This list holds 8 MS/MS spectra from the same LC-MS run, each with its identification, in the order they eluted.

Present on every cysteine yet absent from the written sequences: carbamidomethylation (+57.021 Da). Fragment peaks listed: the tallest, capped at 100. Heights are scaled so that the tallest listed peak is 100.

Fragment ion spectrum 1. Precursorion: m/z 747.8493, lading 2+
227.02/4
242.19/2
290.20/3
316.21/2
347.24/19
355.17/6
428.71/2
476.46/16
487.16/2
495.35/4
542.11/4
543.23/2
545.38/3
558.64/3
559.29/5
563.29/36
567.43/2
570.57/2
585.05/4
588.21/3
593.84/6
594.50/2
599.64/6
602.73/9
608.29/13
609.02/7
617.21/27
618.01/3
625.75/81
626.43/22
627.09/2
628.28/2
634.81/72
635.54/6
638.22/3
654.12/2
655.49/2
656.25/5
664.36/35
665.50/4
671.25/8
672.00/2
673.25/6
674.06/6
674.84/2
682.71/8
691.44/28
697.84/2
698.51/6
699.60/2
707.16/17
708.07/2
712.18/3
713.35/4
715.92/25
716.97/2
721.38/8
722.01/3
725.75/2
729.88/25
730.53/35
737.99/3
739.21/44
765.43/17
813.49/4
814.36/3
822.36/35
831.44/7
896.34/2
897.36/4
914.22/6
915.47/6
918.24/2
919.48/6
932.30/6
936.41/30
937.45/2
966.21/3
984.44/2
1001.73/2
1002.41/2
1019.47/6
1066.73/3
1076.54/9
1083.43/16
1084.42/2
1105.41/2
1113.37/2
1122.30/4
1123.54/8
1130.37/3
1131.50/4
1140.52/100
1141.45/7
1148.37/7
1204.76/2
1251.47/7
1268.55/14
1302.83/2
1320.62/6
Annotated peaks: 290.20 (y2 +DR), 347.24 (y3 +G), 563.29 (y5 +SE), 664.36 (y6 +T), 765.43 (y7 +T), 822.36 (y8 +G), 936.41 (y9 +N), 1083.43 (y10 +M[Oxidation]), 1140.52 (y11 +G), 1268.55 (y12 +Q), 634.81 (y12²⁺), 691.44 (y13²⁺ +L), 559.29 (b5), 730.53 (b7 +NG), 831.44 (b8 +T), 1019.47 (b10 +TS), 1320.62 (b13 +EGD), 919.48 (y9-NH3), 1123.54 (y11-NH3), 655.49 (b6-H2O), 713.35 (b7-NH3), 813.49 (b8-H2O), 1002.41 (b10-NH3), 1131.50 (b11-NH3), 739.21 (p-H2O²⁺), 665.50 (y6+i), 937.45 (y9+i), 1084.42 (y10+i), 1141.45 (y11+i)
Candidates, best first:
1. ILQGM[Oxidation]NGTTSEGDR (prob. 0.99)

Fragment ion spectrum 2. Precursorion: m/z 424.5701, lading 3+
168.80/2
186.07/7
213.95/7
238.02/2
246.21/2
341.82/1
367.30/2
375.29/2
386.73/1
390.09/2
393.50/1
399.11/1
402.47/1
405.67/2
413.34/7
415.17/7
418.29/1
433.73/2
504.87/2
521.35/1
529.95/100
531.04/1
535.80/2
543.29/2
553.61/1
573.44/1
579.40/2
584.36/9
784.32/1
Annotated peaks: 375.29 (y3 +EVK), 529.95 (y10²⁺), 213.95 (b2 +NV), 186.07 (a2)
Candidates, best first:
1. NVGNKGDIVEVK (prob. 0.90)

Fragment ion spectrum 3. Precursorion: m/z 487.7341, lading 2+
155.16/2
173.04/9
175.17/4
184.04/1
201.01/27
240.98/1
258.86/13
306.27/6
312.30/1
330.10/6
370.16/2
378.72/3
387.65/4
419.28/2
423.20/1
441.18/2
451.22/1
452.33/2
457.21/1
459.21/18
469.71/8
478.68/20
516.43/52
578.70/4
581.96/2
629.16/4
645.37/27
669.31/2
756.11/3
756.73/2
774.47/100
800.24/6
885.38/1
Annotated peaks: 175.17 (y1 +R), 306.27 (y2 +M), 419.28 (y3 +L), 516.43 (y4 +P), 258.86 (y4²⁺), 645.37 (y5 +E), 774.47 (y6 +E), 387.65 (y6²⁺), 452.33 (y7²⁺ +E), 201.01 (b2 +AE), 330.10 (b3 +E), 459.21 (b4 +E), 669.31 (b6 +PL), 800.24 (b7 +M), 378.72 (y6-H2O²⁺), 441.18 (b4-H2O), 173.04 (a2), 478.68 (p-H2O²⁺)
Candidates, best first:
1. AEEEPLMR (prob. 0.99)

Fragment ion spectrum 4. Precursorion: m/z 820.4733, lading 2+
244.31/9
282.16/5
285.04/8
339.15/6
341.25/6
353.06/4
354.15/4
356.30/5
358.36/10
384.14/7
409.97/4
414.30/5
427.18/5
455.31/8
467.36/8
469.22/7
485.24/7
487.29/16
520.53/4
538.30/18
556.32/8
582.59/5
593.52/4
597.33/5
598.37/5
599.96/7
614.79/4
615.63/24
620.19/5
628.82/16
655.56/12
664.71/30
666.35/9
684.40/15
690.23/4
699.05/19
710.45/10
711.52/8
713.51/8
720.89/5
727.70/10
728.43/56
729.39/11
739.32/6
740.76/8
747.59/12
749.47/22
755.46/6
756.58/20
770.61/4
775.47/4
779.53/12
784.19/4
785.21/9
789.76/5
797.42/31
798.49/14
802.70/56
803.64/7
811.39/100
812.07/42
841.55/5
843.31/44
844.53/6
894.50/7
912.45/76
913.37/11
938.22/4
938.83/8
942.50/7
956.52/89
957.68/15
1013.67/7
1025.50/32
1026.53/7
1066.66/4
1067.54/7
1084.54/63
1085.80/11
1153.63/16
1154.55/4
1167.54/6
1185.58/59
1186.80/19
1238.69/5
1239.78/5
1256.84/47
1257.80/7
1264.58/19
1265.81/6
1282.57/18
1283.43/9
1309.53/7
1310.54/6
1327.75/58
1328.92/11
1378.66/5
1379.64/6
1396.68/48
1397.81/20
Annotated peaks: 487.29 (y4), 728.43 (y6 +IK), 843.31 (y7 +D), 956.52 (y8 +L), 1084.54 (y9 +K), 1185.58 (y10 +T), 1256.84 (y11 +A), 628.82 (y11²⁺), 1327.75 (y12 +A), 664.71 (y12²⁺), 720.89 (y13²⁺ +I), 749.47 (y14²⁺ +G), 785.21 (y15²⁺ +A), 384.14 (b5), 455.31 (b6 +A), 556.32 (b7 +T), 684.40 (b8 +K), 797.42 (b9 +L), 912.45 (b10 +D), 1025.50 (b11 +I), 1153.63 (b12 +K), 1282.57 (b13 +E), 1396.68 (b14 +N), 699.05 (b14²⁺), 747.59 (b15²⁺ +P), 469.22 (y4-H2O), 597.33 (y5-H2O), 710.45 (y6-H2O), 1066.66 (y9-H2O), 1067.54 (y9-NH3), 1167.54 (y10-H2O), 1238.69 (y11-H2O), 538.30 (b7-H2O), 666.35 (b8-H2O), 894.50 (b10-H2O), 1264.58 (b13-H2O), 1378.66 (b14-H2O), 1379.64 (b14-NH3), 285.04 (a4), 427.18 (a6), 811.39 (p-H2O²⁺), 729.39 (y6+i), 798.49 (b9+i), 913.37 (b10+i), 957.68 (y8+i), 1026.53 (b11+i), 1154.55 (b12+i), 1239.78 (y11-H2O+i), 1257.80 (y11+i), 1283.43 (b13+i), 1328.92 (y12+i), 1397.81 (b14+i)
Candidates, best first:
1. AAGIAATKLDIKENPK (prob. 0.99)

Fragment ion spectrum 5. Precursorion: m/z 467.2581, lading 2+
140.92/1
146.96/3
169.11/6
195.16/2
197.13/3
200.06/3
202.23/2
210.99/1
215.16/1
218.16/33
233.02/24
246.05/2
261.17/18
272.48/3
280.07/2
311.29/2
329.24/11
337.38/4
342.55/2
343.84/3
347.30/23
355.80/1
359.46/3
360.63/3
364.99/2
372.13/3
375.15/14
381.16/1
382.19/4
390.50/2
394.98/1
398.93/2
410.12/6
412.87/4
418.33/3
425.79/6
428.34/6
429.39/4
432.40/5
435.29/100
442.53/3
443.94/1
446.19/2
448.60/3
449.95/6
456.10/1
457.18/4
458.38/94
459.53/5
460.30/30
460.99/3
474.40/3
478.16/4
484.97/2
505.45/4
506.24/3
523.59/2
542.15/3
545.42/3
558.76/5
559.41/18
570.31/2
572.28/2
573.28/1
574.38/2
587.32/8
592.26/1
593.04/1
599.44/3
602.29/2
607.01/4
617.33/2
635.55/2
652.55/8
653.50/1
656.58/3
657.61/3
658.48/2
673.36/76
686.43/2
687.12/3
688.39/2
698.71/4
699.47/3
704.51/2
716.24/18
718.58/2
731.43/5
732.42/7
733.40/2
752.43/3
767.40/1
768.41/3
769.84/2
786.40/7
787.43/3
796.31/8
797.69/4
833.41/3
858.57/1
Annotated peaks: 218.16 (y2 +AK), 460.30 (y4 +IE), 559.41 (y5 +V), 673.36 (y6 +N), 786.40 (y7 +L), 261.17 (b2 +M[Oxidation]L), 375.15 (b3 +N), 587.32 (b5 +VI), 716.24 (b6 +E), 787.43 (b7 +A), 329.24 (y3-H2O), 457.18 (b4-NH3), 570.31 (b5-NH3), 233.02 (a2), 347.30 (y3 or a3), 458.38 (p-H2O²⁺)
Candidates, best first:
1. M[Oxidation]LNVIEAK (prob. 0.99)

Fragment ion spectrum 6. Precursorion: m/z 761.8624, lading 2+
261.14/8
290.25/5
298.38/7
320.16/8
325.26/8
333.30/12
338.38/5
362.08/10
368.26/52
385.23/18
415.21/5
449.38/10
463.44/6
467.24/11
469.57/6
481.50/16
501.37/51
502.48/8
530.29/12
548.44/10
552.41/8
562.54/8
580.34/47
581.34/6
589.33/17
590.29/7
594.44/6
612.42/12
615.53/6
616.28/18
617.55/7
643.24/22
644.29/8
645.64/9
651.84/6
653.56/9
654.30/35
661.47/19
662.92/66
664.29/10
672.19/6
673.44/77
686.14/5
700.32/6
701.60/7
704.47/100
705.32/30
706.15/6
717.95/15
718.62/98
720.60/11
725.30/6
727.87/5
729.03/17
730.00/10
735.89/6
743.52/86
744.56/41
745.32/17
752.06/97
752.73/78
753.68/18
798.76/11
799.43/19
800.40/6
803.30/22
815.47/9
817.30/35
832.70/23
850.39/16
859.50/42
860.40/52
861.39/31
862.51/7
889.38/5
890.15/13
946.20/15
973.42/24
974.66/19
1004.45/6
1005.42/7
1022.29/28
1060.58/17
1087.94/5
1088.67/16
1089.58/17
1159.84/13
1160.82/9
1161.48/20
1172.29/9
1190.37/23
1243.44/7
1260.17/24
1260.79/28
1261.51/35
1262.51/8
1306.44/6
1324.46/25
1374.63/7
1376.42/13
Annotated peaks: 333.30 (y3 +GEK), 501.37 (y5 +PA), 616.28 (y6 +D), 673.44 (y7 +G), 859.50 (y8 +W), 946.20 (y9 +S), 1060.58 (y10 +N), 1161.48 (y11 +T), 1324.46 (y12 +Y), 662.92 (y12²⁺), 362.08 (b3 +VVY), 463.44 (b4 +T), 664.29 (b6 +NS), 850.39 (b7 +W), 1022.29 (b9 +GD), 1190.37 (b11 +PA), 1376.42 (b13 +GE), 1306.44 (y12-H2O), 889.38 (b8-H2O), 1004.45 (b9-H2O), 1005.42 (b9-NH3), 752.73 (p-H2O²⁺), 502.48 (y5+i)
Candidates, best first:
1. VVYTNSWGDPAGEK (prob. 0.99)

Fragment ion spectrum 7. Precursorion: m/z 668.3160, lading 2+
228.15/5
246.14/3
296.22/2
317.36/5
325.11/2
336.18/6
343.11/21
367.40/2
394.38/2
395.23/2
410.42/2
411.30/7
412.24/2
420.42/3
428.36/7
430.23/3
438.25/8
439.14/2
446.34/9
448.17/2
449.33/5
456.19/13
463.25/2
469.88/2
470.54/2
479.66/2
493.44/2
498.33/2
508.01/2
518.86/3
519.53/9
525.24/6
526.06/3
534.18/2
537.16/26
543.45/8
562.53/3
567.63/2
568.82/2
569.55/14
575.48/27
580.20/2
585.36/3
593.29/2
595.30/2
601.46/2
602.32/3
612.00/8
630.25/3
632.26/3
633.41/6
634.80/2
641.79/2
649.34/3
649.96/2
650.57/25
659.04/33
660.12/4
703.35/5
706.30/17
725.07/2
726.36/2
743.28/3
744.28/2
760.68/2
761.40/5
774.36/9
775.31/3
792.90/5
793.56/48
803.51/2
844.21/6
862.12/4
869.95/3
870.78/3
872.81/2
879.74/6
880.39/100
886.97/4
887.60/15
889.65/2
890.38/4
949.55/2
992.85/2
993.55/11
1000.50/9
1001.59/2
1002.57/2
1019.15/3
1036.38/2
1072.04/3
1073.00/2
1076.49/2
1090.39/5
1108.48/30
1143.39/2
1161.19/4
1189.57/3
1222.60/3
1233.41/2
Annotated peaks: 246.14 (y2 +AR), 317.36 (y3 +A), 446.34 (y4 +E), 575.48 (y5 +E), 706.30 (y6 +M), 793.56 (y7 +S), 880.39 (y8 +S), 993.55 (y9 +L), 1108.48 (y10 +D), 1222.60 (y11 +N), 343.11 (b3 +IND), 456.19 (b4 +L), 543.45 (b5 +S), 630.25 (b6 +S), 761.40 (b7 +M), 890.38 (b8 +E), 325.11 (b3-H2O), 438.25 (b4-H2O), 525.24 (b5-H2O), 1002.57 (b9-NH3), 659.04 (p-H2O²⁺), 526.06 (b5-H2O+i)
Candidates, best first:
1. INDLSSMEEAAR (prob. 0.99)

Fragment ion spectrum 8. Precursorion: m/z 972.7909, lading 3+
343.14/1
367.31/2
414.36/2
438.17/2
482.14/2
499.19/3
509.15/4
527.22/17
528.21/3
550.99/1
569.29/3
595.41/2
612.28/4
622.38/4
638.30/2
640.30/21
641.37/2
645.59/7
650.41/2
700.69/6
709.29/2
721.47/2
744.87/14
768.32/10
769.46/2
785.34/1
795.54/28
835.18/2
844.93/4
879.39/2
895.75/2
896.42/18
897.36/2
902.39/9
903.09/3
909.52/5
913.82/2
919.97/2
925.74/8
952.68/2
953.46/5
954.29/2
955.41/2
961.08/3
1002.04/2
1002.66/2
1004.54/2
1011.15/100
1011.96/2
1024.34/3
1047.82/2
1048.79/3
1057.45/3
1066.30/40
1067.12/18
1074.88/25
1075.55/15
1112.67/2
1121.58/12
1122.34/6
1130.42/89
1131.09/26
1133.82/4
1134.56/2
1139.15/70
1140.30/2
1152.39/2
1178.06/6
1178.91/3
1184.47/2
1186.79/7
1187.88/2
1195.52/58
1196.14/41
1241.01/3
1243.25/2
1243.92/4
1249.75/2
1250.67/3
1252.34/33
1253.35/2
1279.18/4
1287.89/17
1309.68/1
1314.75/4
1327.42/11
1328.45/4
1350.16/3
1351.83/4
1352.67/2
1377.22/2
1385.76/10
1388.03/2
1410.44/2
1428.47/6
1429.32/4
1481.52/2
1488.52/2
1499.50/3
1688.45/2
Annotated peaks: 650.41 (y6), 909.52 (y9 +STA), 1024.34 (y10 +D), 709.29 (y13²⁺ +QHQ), 744.87 (y14²⁺ +A), 795.54 (y15²⁺ +T), 844.93 (y16²⁺ +V), 902.39 (y17²⁺ +D), 1011.15 (y19²⁺ +GC), 1074.88 (y20²⁺ +Q), 1139.15 (y21²⁺ +Q), 1195.52 (y22²⁺ +I), 1252.34 (y23²⁺ +L), 1287.89 (y24²⁺ +A), 925.74 (y26³⁺ +AE), 343.14 (b4), 527.22 (b6 +AL), 640.30 (b7 +I), 768.32 (b8 +Q), 896.42 (b9 +Q), 953.46 (b10 +G), 1327.42 (b13 +CDV), 1184.47 (b23²⁺), 1314.75 (b25²⁺ +ME), 1350.16 (b26²⁺ +A), 1385.76 (b27²⁺ +A), 509.15 (b6-H2O), 622.38 (b7-H2O), 879.39 (b9-NH3), 1241.01 (b24-H2O²⁺), 499.19 (a6), 612.28 (a7), 1130.42 (y21-H2O²⁺ or y21-NH3²⁺), 528.21 (b6+i), 641.37 (b7+i), 769.46 (b8+i), 897.36 (b9+i), 954.29 (b10+i), 1328.45 (b13+i)
Candidates, best first:
1. AAAEALIQQGCDVTAQHQDSTATMEAAK (prob. 0.99)

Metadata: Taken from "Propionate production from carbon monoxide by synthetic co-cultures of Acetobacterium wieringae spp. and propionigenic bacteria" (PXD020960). The study covers Acetobacterium wieringae and Anaerotignum neopropionicum DSM 3847. The sample: strain: Acetobacterium wieringae strain JM + Anaerotignum neopropionicum DSM 3847; material: cell pellet; treatment: carbon monoxide with 20 mM acetate; medium: basal medium with 1 mM formate, 0.1 g/L yeast extract, 20 mM acetate, CO/N2/CO2 (50:30:20) headspace; time: day 15; extract: SDS lysate, in-gel trypsin digest; fraction: gel slice 3. Proteins were proteolysed with trypsin. The instrument was LTQ Orbitrap, and the fragmentation method was CID. Fragments were measured at unit resolution, so match them within 0.5 m/z.